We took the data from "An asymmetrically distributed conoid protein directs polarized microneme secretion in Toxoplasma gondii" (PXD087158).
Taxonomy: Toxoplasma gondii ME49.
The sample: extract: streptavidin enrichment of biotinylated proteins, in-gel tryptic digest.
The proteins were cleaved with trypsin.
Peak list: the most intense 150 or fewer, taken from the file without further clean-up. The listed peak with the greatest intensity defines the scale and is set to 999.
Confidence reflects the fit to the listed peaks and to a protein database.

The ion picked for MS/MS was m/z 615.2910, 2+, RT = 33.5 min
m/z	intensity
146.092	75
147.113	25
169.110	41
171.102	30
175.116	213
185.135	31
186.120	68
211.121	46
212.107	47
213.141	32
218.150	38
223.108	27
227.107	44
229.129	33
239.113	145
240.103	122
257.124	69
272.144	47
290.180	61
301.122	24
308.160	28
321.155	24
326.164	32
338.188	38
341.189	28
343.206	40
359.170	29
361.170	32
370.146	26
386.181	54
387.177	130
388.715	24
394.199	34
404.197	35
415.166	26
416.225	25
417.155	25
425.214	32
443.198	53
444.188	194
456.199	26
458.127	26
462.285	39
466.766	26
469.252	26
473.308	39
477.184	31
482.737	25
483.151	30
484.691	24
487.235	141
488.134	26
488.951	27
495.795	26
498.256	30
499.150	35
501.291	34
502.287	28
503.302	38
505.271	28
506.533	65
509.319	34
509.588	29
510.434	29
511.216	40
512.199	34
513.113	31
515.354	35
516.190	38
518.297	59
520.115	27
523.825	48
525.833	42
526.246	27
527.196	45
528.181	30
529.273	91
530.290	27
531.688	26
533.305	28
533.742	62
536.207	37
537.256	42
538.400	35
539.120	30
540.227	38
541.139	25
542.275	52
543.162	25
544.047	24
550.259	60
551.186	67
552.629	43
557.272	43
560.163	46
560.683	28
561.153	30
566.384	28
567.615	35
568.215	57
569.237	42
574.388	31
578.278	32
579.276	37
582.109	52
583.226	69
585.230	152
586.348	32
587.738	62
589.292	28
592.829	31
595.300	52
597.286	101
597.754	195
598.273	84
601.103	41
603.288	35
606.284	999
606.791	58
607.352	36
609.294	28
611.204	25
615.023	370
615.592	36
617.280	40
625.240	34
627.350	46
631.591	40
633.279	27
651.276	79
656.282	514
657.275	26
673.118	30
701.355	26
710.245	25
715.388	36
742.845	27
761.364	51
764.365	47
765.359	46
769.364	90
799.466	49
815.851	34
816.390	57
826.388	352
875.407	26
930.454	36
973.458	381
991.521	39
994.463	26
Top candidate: QQFGIAC(cam)SYR
Certainty: very high
Runners-up: n/a
Formula: C53H80N16O16S
Calculated monoisotopic mass: 1228.5659 Da
Bonds covered: 7 of 9
Protein: FACT complex subunit SSRP1 (SSRP1, A0A125YVQ6)
Residues: 363-372
Species: Toxoplasma gondii
Marked peaks: 175.12 -> y1, 229.13 -> a2, 239.11 -> b2-18, 257.12 -> b2, 321.16 -> y2-17, 338.19 -> y2, 386.18 -> b3-18, 404.20 -> b3, 425.21 -> y3, 443.20 -> b4-18, 444.19 -> b4-17, 487.24 -> y8^2+, 557.27 -> b5-17, 568.22 -> y4-17, 606.28 -> p-18^2+, 606.79 -> p-18^2+ isotope, 656.28 -> y5, 769.36 -> y6, 826.39 -> y7, 973.46 -> y8